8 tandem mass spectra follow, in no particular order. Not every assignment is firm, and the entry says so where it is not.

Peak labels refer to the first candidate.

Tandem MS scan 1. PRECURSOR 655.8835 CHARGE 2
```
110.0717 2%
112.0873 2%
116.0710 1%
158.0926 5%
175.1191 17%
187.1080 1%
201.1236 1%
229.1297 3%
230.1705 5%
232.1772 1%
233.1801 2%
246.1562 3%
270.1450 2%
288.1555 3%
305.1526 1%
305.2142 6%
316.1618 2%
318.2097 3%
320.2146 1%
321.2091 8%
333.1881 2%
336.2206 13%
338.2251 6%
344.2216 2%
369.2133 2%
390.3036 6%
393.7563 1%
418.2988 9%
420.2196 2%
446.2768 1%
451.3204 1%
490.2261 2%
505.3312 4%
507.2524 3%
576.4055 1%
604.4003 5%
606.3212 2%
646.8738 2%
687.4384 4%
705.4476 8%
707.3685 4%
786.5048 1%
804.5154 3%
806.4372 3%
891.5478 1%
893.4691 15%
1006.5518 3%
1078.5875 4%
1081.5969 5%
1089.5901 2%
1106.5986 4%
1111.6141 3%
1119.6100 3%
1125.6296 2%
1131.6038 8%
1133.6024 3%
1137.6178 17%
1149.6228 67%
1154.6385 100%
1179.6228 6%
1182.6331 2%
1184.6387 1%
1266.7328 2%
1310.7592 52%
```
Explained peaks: 1310.7592 is precursor; 175.1191 is y1; 893.4691 is y9; 418.2988 is b1; 705.4476 is b4; 305.2142 is whole tag; 390.3036 is a1; 158.0926 is y1-NH3; 604.4003 is b3; 505.3312 is b2; 687.4384 is b4-H2O; 707.3685 is y7; 229.1297 is y2-NH3; 804.5154 is b5; 806.4372 is y8; 288.1555 is int. SVT; 246.1562 is y2; 507.2524 is y5; 316.1618 is y3-NH3; 606.3212 is y6; 420.2196 is y4; 270.1450 is int. SVT-H2O; 646.8738 is precursor-H2O²⁺; 112.0873 is Imm-R-NH3; 490.2261 is y5-NH3; 333.1881 is y3; 891.5478 is b6; 786.5048 is b5-H2O; 576.4055 is a3
Peptide call: [TMTpro]-ISVTVSSSAR 0.99
Mods: a TMTpro tag on the N-terminus; Share of listed intensity explained: 37%; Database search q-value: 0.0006

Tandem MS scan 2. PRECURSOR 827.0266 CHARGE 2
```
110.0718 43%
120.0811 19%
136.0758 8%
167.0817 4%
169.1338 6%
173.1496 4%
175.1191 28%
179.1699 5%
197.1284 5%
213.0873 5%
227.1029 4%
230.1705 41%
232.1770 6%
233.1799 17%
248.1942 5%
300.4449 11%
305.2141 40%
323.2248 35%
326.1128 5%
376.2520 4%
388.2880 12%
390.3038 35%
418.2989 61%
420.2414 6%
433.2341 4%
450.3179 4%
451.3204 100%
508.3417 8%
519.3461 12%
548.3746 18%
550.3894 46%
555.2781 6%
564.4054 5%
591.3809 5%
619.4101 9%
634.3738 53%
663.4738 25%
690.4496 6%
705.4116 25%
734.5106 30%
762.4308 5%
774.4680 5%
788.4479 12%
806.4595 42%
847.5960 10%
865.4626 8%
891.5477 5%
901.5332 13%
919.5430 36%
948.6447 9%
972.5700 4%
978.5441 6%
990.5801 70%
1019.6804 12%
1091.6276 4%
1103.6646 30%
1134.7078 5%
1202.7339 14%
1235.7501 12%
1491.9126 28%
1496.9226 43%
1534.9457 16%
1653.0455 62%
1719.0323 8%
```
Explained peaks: 451.3204 is y1; 990.5801 is b7; 1653.0455 is precursor; 418.2989 is b1; 634.3738 is b3; 550.3894 is y2; 806.4595 is b5; 305.2141 is whole tag; 919.5430 is b6; 390.3038 is a1; 1103.6646 is b8; 734.5106 is y4; 705.4116 is b4; 663.4738 is y3; 1202.7339 is b9; 901.5332 is b6-H2O; 788.4479 is b5-H2O; 519.3461 is b2; 1019.6804 is y7; 1235.7501 is y9; 847.5960 is y5; 948.6447 is y6; 891.5477 is a6; 1134.7078 is y8; 972.5700 is b7-H2O
Peptide call: [TMTpro]-ITDATLAIVK[TMTpro] 0.99
Mods: a TMTpro tag on the N-terminus and a TMTpro tag on K10; Share of listed intensity explained: 62%; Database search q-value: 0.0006; Cleavage: one end was not made by the enzyme

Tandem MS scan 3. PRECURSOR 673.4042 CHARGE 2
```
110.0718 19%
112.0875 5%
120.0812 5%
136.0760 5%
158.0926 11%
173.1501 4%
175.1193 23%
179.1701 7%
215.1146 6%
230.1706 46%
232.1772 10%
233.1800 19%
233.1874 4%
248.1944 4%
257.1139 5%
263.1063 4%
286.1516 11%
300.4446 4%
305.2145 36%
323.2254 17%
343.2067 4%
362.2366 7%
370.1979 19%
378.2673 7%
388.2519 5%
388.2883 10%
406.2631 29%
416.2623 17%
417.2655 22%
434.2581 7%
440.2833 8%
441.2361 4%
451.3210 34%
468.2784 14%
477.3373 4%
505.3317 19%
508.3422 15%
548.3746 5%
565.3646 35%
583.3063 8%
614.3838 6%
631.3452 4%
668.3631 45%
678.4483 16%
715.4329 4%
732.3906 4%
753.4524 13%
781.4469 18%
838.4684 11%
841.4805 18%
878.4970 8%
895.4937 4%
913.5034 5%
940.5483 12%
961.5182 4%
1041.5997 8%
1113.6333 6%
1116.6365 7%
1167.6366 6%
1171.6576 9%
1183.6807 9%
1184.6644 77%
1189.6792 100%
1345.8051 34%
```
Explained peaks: 668.3631 is b3; 305.2145 is whole tag; 565.3646 is y3; 451.3210 is y1; 1345.8051 is precursor; 406.2631 is b1; 505.3317 is b2; 841.4805 is y5; 781.4469 is b4; 678.4483 is y4; 508.3422 is y2; 753.4524 is a4; 940.5483 is y6; 838.4684 is b5; 378.2673 is a1; 895.4937 is b6; 477.3373 is a2
Peptide call: [TMTpro]-TVM[Dioxidation]IGGK[TMTpro] 0.90
Mods: a TMTpro tag on the N-terminus, dioxidation on M3 and a TMTpro tag on K7; Share of listed intensity explained: 37%; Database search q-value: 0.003

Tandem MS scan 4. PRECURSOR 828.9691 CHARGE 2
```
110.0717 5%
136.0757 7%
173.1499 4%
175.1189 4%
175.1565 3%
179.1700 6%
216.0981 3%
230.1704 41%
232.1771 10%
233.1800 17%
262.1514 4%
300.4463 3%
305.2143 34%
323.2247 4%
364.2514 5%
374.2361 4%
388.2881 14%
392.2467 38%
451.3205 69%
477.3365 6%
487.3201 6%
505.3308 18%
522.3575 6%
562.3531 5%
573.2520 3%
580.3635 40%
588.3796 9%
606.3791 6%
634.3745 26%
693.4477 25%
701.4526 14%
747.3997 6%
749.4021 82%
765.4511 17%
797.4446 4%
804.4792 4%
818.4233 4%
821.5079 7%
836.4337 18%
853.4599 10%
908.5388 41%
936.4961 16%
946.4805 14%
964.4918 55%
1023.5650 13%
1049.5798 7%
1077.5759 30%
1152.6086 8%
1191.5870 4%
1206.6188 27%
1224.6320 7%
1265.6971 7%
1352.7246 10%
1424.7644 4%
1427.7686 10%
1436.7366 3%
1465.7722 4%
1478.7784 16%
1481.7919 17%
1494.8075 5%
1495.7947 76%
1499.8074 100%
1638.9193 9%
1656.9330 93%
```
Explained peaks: 1656.9330 is precursor; 749.4021 is b4; 451.3205 is y1; 964.4918 is b6; 908.5388 is y5; 580.3635 is y2; 392.2467 is b1; 305.2143 is whole tag; 1077.5759 is b7; 1206.6188 is b8; 634.3745 is b3; 693.4477 is y3; 836.4337 is b5; 505.3308 is b2; 936.4961 is a6; 946.4805 is b6-H2O; 1023.5650 is y6; 1152.6086 is y7; 821.5079 is y4; 1265.6971 is y8; 1049.5798 is a7; 606.3791 is a3; 477.3365 is a2; 487.3201 is b2-H2O; 562.3531 is y2-H2O; 364.2514 is a1; 804.4792 is y4-NH3; 818.4233 is b5-H2O; 216.0981 is int. SQ
Peptide call: [TMTpro]-SLEDSQIEK[TMTpro] 0.99
Mods: a TMTpro tag on the N-terminus and a TMTpro tag on K9; Share of listed intensity explained: 61%; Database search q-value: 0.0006; Cleavage: one end was not made by the enzyme

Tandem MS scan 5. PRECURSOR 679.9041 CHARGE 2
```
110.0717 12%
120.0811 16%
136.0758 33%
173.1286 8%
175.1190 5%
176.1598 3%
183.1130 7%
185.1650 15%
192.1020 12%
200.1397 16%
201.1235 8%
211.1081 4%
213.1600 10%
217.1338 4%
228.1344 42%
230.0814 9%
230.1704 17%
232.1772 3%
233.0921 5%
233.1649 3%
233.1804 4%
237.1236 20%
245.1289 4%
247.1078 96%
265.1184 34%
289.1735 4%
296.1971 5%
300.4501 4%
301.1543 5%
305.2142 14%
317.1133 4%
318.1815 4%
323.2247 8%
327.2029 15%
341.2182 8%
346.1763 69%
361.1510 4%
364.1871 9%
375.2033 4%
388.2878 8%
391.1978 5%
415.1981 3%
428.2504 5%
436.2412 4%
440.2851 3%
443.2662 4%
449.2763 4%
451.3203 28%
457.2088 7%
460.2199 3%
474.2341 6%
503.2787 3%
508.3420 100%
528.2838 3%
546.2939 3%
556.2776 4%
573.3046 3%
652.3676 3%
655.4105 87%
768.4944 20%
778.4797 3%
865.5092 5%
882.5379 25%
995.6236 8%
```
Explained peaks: 508.3420 is y2; 247.1078 is b2-H2O; 655.4105 is y3; 346.1763 is b3-H2O; 228.1344 is int. IN; 265.1184 is b2; 136.0758 is Imm-Y; 451.3203 is y1; 882.5379 is y5; 768.4944 is y4; 237.1236 is a2; 120.0811 is Imm-F; 200.1397 is int. IN-CO; 327.2029 is int. VIN; 185.1650 is int. VI-CO; 305.2142 is whole tag; 213.1600 is int. VI; 364.1871 is b3; 341.2182 is int. INL; 173.1286 is int. TV-CO; 995.6236 is y6; 201.1235 is int. TV; 183.1130 is int. TV-H2O; 865.5092 is y5-NH3; 428.2504 is int. TVIN; 318.1815 is int. LFG; 375.2033 is int. NLF; 440.2851 is int. VINL; 573.3046 is b5-H2O
Peptide call: YTVINLFGK[TMTpro] 0.99
Mods: a TMTpro tag on K9; Share of listed intensity explained: 80%; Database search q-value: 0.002

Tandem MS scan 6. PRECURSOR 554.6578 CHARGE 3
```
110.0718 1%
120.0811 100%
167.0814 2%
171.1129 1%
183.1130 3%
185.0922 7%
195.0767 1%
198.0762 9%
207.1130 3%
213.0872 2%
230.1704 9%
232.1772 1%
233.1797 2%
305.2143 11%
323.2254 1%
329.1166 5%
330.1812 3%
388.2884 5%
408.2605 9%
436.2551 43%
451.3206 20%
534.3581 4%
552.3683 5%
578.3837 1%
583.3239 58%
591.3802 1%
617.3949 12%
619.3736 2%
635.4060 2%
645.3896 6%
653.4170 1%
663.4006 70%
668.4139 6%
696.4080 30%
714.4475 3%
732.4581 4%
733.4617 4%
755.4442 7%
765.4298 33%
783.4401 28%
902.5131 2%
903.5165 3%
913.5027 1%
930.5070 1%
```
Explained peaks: no assignments
Peptide call: no reliable match

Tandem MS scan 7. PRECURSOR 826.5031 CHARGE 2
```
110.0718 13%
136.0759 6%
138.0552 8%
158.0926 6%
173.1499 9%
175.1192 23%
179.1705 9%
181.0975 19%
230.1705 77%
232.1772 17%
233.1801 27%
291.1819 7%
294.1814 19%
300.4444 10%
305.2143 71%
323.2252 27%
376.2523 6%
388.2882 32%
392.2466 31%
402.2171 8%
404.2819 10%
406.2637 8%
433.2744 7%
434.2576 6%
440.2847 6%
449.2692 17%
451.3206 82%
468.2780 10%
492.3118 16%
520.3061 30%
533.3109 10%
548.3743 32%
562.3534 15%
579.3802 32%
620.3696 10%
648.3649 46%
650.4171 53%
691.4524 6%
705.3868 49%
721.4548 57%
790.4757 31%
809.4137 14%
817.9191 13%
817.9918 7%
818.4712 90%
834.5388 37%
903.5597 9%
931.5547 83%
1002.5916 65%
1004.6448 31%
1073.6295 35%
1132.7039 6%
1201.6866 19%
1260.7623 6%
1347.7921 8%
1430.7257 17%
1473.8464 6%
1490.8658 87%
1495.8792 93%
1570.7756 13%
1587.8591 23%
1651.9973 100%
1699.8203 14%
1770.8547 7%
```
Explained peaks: 1651.9973 is precursor; 818.4712 is b6; 931.5547 is b7; 451.3206 is y1; 305.2143 is whole tag; 1002.5916 is b8; 721.4548 is y4; 650.4171 is y3; 705.3868 is b5; 648.3649 is b4; 834.5388 is y5; 1073.6295 is b9; 579.3802 is y2; 790.4757 is a6; 392.2466 is b1; 1004.6448 is y7; 520.3061 is b3; 1201.6866 is b10; 449.2692 is b2; 492.3118 is a3; 562.3534 is y2-NH3; 620.3696 is a4; 903.5597 is a7; 817.9918 is precursor-NH3²⁺; 1132.7039 is y8; 1260.7623 is y10
Peptide call: [TMTpro]-SGAQGLLAAQK[TMTpro] 0.99
Mods: a TMTpro tag on the N-terminus and a TMTpro tag on K11; Share of listed intensity explained: 59%; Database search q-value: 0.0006; Cleavage: one end was not made by the enzyme

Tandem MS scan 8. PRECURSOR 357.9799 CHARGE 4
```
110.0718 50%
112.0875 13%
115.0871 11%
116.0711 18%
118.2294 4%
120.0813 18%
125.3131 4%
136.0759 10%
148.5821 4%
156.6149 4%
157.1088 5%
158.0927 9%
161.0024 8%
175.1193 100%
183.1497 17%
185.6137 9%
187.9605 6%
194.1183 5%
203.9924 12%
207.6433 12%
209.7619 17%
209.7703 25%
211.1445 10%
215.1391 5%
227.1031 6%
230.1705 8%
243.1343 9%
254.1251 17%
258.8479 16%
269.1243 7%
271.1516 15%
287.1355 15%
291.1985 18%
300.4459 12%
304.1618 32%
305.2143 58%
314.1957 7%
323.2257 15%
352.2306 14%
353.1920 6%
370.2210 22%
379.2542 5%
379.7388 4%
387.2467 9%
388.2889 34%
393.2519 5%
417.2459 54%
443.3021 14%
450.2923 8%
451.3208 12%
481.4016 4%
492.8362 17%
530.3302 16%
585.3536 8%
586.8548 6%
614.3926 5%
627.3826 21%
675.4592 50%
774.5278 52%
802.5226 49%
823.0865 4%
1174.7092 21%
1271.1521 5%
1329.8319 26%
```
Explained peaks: 175.1193 is y1; 305.2143 is whole tag; 417.2459 is y3; 774.5278 is a4; 802.5226 is b4; 304.1618 is y2; 1329.8319 is y8; 370.2210 is b3; 627.3826 is y5; 530.3302 is y4; 287.1355 is y2-NH3; 112.0875 is Imm-R-NH3; 185.6137 is b3²⁺; 158.0927 is y1-NH3; 450.2923 is b5²⁺; 314.1957 is y5²⁺; 353.1920 is b3-NH3; 157.1088 is y1-H2O; 393.2519 is b4-NH3²⁺
Peptide call: VNRK[TMTpro]PIIER 0.99
Mods: a TMTpro tag on K4; Share of listed intensity explained: 47%; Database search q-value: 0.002

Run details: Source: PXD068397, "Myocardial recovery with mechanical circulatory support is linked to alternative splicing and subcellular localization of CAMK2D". This sample is of Homo sapiens origin. The study seeks molecular signatures of myocardial recovery (reverse remodeling) after left ventricular assist device support in heart failure. Paired pre- and post-LVAD myocardial samples from responders and non-responders, plus non-failing control hearts, were profiled by RNA-seq and TMT proteomics and phosphoproteomics, with follow-up in rodent cardiomyocytes and engineered heart tissues. Digestion: trypsin. Source instrument: Q Exactive HF-X. Note that fragments of known charge are reported as if singly charged.